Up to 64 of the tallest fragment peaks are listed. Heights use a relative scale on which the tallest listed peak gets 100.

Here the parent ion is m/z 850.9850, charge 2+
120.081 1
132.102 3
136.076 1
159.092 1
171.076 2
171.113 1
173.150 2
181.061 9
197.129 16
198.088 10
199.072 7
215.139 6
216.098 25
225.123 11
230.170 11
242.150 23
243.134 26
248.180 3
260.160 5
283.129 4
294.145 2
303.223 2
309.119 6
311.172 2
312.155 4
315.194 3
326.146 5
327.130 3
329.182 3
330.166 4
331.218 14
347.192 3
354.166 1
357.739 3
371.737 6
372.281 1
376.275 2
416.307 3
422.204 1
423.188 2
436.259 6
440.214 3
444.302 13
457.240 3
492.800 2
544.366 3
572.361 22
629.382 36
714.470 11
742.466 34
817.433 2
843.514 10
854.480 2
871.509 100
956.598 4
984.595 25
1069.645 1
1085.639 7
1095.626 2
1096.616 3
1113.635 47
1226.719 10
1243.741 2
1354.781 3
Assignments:
y1: 132.102
internal-GL: 171.113
internal-QS-18: 198.088
internal-QS: 216.098
intact tag: 230.170
y2-18: 242.150
y2-17: 243.134
y2: 260.160
a1: 303.223
y3-18: 329.182
y3-17: 330.166
b1: 331.218
y3: 347.192
a2: 416.307
b2: 444.302
y4-18: 457.240
a3: 544.366
b3: 572.361
b4: 629.382
a5: 714.470
b5: 742.466
a6: 843.514
b6-17: 854.480
b6: 871.509
a7: 956.598
b7: 984.595
a8: 1085.639
b8-18: 1095.626
b8-17: 1096.616
b8: 1113.635
b9: 1226.719
b10: 1354.781
Suggested sequence: [TMT6plex]-TLQGLEIELQSQL
Confidence in the match: likely, 65%
Alternative assignments: [TMT6plex]-TIQGLEIELQSQL [long shot, 30%]
These differ only by I and L, which have the same mass.
Observed mass: 1699.955 Da

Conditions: The sample is from Homo sapiens. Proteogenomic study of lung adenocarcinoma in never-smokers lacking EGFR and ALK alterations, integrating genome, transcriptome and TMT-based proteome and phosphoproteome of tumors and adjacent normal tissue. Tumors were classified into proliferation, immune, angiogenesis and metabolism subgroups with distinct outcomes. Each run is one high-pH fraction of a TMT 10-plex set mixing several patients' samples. Sample conditions: material: lung tissue; clinical group: never-smoker lung adenocarcinoma without EGFR or ALK alteration; extract: tryptic peptides, high-pH reversed-phase fraction, global proteome; fraction: 10. Proteolysis was carried out with trypsin. Instrument and fragmentation method: Q Exactive, HCD.